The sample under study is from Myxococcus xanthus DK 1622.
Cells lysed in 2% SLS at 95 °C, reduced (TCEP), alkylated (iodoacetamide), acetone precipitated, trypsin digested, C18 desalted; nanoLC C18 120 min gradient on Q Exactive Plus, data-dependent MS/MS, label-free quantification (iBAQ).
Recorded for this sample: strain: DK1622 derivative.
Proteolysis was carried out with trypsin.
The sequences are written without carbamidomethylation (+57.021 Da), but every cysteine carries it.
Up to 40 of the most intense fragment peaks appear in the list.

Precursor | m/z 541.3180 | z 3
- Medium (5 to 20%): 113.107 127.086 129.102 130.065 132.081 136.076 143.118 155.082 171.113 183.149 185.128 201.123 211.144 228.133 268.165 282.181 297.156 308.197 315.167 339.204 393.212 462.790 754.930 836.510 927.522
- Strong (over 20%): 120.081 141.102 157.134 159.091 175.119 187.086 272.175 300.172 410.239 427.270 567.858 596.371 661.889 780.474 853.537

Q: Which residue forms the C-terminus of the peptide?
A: R, arginine.

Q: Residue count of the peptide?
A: Number of residues: 15.

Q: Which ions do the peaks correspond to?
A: [(661.889, "y13(2+)"), (596.371, "y12(2+)"), (175.119, "y1"), (272.175, "a2"), (300.172, "b2"), (567.858, "y11(2+)"), (159.091, "W immonium"), (853.537, "y8"), (157.134, "int. LA-CO"), (427.270, "y8(2+)"), (410.239, "int. PGIAA"), (155.082, "int. GP"), (836.510, "y8-NH3"), (183.149, "int. PL-CO"), (754.930, "y14(2+)"), (268.165, "int. GPL"), (211.144, "int. PL"), (185.128, "int. LA"), (171.113, "int. GI"), (462.790, "y9(2+)"), (282.181, "int. PLA"), (339.204, "int. GPLA"), (127.086, "int. GP-CO"), (143.118, "int. GI-CO")]

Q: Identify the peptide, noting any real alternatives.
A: IWMGPLAPGIAALRR [99%]

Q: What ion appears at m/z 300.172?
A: m/z 300.172 represents b2, namely the first 2 residues (IW), charge 1+.

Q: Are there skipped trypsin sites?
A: The number of missed sites is 1: after R14.

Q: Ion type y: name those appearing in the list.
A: y1, y8, y9, y11, y12, y13 and y14.

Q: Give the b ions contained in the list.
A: b2.